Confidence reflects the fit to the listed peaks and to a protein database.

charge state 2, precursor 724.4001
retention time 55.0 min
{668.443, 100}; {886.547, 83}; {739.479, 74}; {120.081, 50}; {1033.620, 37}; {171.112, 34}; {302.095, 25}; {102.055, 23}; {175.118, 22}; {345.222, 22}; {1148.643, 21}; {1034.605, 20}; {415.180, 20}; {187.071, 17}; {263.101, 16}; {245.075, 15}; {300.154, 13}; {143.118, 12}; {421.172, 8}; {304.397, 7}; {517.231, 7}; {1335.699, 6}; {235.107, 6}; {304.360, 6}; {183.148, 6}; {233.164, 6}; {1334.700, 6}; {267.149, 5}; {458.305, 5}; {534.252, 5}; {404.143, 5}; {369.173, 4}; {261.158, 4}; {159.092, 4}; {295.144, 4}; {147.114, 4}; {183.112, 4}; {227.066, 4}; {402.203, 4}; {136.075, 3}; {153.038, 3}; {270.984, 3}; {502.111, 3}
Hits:
- LGEDFFAPLIGIR (0.99)
Theoretical neutral mass: 1446.7871 Da; Explained intensity: 85%; Cleavages seen: 10 of 12; Protein match: CSD domain-containing protein (PCOR1329_LOCUS14223, A0ABN9QWW7); Residues: 63-75; Residues the ladder does not order: P8-L9, G11-I12
Labelled peaks: 668.443 -> y6; 886.547 -> y8; 739.479 -> y7; 120.081 -> imm. F; 1033.620 -> y9; 171.112 -> b2; 302.095 -> internal GED; 102.055 -> imm. E; 175.118 -> y1; 345.222 -> y3; 1148.643 -> y10; 415.180 -> b4; 187.071 -> internal GE; 263.101 -> internal DF; 245.075 -> internal ED; 300.154 -> b3; 143.118 -> a2; 1335.699 -> y12+i; 235.107 -> internal DF-CO; 1334.700 -> y12; 267.149 -> internal FF-CO; 458.305 -> y4; 295.144 -> internal FF; 227.066 -> internal ED-H2O

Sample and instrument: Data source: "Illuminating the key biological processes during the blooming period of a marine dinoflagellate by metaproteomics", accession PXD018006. The origin of the sample is Prorocentrum donghaiense. Proteins were proteolysed with trypsin. Instrument: Q Exactive HF; fragmentation: HCD.